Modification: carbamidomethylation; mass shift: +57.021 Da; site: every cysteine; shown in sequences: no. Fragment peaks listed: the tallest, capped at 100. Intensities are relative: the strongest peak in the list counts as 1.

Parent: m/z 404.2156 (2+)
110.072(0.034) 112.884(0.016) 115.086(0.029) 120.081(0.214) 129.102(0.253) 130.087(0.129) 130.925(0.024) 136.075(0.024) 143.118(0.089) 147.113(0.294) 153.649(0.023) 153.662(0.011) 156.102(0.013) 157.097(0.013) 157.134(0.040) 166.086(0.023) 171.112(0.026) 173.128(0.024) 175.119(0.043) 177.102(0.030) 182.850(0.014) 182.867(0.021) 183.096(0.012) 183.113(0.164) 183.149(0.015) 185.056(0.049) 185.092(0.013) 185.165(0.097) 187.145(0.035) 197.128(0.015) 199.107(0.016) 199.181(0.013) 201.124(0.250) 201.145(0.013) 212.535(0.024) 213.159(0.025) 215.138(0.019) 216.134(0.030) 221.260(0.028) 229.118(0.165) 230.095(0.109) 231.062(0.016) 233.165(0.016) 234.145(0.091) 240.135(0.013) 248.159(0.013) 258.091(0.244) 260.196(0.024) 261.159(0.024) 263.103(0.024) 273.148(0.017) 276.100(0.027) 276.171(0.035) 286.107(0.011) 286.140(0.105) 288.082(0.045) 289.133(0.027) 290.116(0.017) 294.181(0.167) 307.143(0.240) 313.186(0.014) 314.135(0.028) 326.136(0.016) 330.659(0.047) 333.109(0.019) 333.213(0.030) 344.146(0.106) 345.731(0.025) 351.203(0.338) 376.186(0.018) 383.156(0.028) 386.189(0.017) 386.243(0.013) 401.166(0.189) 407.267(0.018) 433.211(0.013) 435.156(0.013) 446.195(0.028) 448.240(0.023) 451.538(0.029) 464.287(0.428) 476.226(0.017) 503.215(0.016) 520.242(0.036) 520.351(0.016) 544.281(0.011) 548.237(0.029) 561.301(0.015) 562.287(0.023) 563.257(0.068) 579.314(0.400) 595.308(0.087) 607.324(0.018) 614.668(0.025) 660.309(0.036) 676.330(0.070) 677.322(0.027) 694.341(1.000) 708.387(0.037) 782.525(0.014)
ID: LDDLGFK
Est. probability: 0.99
PTMs: none | Intensity explained: 62% | Bonds covered: 6 of 6 | Taxon: Saccharomyces cerevisiae | Order not fixed by the main ion series: none
Annotated peaks: {"147.11": "y1", "294.18": "y2", "351.20": "y3", "464.29": "y4", "579.31": "y5", "694.34": "y6", "229.12": "b2", "344.15": "b3", "129.10": "y1-H2O", "130.09": "y1-NH3", "276.17": "y2-H2O", "561.30": "y5-H2O", "562.29": "y5-NH3", "676.33": "y6-H2O", "326.14": "b3-H2O", "201.12": "a2", "143.12": "internal LG-CO", "171.11": "internal LG", "231.06": "internal DD", "286.14": "internal DLG", "401.17": "internal DDLG", "433.21": "internal DLGF", "120.08": "immonium F"}

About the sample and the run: Species of origin: Saccharomyces cerevisiae. The sample: material: affinity-purified protein complexes from cell lysate; medium: YPD rich medium; time: grown to OD600 1.0; extract: anti-FLAG or IgG bead affinity purification, on-bead trypsin digest. The digestion used trypsin. The instrument in this experiment was Q Exactive HF; ions were fragmented by HCD.